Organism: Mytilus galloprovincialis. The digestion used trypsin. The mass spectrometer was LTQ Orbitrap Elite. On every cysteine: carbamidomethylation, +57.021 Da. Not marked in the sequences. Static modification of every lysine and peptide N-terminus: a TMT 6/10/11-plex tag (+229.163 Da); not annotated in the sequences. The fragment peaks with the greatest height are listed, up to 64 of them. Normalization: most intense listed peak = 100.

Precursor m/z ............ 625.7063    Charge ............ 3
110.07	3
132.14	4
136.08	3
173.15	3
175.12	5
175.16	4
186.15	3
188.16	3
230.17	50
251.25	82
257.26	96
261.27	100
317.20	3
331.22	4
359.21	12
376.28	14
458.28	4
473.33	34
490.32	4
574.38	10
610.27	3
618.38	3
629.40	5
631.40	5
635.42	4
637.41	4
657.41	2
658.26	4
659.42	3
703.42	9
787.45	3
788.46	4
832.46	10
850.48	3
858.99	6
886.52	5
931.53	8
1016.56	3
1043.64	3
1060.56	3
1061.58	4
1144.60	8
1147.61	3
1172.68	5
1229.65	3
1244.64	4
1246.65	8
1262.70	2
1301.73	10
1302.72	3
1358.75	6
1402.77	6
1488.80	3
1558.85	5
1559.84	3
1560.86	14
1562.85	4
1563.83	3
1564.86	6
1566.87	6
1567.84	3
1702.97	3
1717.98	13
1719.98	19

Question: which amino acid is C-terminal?
Lysine (K).

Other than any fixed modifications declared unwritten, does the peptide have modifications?
No.

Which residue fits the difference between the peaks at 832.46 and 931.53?
The interval measures 99.07 and matches valine (V), residue mass 99.07.

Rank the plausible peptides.
EVKEVEETPK
How sure: 0.99

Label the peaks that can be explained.
whole tag at 230.17, y2+ at 473.33, y1+ at 376.28, b1+ at 359.21, y5+ at 832.46, b7+ at 1301.73, y3+ at 574.38, y4+ at 703.42, y6+ at 931.53, a1+ at 331.22, b2+ at 458.28, b5+ at 1043.64